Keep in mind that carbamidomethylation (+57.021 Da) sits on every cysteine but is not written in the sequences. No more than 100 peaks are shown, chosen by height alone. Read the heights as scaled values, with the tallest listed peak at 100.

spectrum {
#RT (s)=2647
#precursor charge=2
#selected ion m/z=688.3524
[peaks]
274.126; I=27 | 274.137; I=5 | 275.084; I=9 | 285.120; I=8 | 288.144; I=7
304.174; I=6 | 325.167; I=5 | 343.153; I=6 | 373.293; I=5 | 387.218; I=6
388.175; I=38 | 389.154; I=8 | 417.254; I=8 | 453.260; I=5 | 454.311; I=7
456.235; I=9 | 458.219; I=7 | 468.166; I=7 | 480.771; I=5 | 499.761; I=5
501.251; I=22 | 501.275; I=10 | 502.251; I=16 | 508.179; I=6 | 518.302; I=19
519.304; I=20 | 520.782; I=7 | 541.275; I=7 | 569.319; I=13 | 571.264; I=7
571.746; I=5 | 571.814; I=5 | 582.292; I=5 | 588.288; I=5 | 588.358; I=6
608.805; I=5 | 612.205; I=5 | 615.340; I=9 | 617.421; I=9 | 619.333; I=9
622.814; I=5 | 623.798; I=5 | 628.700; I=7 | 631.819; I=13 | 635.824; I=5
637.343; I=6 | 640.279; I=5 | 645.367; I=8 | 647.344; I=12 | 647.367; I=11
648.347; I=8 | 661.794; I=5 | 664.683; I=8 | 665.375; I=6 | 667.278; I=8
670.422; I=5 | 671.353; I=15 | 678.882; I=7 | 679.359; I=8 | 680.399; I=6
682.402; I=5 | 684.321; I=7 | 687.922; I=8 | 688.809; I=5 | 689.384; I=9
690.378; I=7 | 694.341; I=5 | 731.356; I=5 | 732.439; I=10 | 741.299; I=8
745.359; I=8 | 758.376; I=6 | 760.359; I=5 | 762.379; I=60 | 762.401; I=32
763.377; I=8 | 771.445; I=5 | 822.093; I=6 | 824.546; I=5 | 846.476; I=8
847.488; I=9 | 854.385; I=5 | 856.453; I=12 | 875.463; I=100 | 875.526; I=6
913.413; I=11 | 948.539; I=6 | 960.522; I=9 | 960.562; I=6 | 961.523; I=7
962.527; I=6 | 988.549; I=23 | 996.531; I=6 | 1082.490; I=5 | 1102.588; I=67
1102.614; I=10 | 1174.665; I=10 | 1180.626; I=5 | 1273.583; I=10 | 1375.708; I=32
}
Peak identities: 274.126 b2, 388.175 b3, 417.254 y3, 501.251 b4, 501.275 y4-NH3, 518.302 y4, 622.814 y10-H2O++, 631.819 y10++, 647.344 y5, 648.347 y5 isotope, 679.359 prec-H2O++, 745.359 y6-NH3, 762.379 y6, 763.377 y6 isotope, 875.463 y7, 988.549 y8, 1102.588 y9, 1375.708 prec
Ranked matches:
1) LCNLLDETIER - 0.99
PTMs: only the fixed ones; Precursor neutral mass: 1374.690 Da; Stretches of unproven order: I9-R11

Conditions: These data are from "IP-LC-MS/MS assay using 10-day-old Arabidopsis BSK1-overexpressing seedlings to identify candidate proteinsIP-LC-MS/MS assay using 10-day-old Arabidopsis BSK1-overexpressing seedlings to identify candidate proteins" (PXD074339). Derived from Arabidopsis thaliana. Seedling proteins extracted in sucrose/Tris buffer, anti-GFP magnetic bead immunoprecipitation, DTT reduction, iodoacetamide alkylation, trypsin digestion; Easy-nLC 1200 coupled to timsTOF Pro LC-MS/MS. The sample: material: seedlings; time: 10 days; extract: anti-GFP immunoprecipitation. Digested with trypsin. Data were collected with CID fragmentation on timsTOF Pro.